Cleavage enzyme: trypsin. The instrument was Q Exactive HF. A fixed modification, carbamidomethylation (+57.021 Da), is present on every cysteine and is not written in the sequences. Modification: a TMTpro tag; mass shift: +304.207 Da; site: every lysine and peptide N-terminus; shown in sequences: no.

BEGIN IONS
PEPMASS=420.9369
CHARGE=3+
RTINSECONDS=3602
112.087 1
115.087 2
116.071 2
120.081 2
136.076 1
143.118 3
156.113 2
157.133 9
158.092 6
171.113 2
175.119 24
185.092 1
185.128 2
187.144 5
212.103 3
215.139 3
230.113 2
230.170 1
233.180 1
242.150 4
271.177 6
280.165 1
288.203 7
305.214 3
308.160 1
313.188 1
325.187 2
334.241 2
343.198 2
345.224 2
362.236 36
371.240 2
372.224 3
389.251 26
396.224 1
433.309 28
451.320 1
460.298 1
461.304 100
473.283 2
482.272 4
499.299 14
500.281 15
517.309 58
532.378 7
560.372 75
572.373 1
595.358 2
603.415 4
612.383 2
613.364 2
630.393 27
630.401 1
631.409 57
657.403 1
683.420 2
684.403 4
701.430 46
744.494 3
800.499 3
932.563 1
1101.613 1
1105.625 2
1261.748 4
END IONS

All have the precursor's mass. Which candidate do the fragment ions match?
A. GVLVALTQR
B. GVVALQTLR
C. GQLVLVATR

B. For the b and y ions, the match counts are 6 for A, 12 for B and 2 for C.

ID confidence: secure
Fragment assignments:
m/z 112.087: R-NH3 immonium
m/z 143.118: internal VA-CO
m/z 157.133: internal AL-CO
m/z 158.092: y1-NH3
m/z 171.113: internal VA
m/z 175.119: y1
m/z 185.128: internal AL
m/z 187.144: internal TL-CO
m/z 212.103: internal QT-H2O
m/z 215.139: internal TL
m/z 230.113: internal QT
m/z 242.150: internal LQ
m/z 271.177: y2-NH3
m/z 288.203: y2
m/z 305.214: whole tag
m/z 313.188: internal ALQ
m/z 325.187: internal LQT-H2O
m/z 334.241: a1
m/z 343.198: internal LQT
m/z 362.236: b1
m/z 371.240: y3-H2O
m/z 372.224: y3-NH3
m/z 389.251: y3
m/z 433.309: a2
m/z 461.304: b2
m/z 499.299: y4-H2O
m/z 500.281: y4-NH3
m/z 517.309: y4
m/z 532.378: a3
m/z 560.372: b3
m/z 603.415: a4
m/z 612.383: y5-H2O
m/z 613.364: y5-NH3
m/z 630.393: y5
m/z 631.409: b4
m/z 683.420: y6-H2O
m/z 684.403: y6-NH3
m/z 701.430: y6
m/z 744.494: b5
m/z 800.499: y7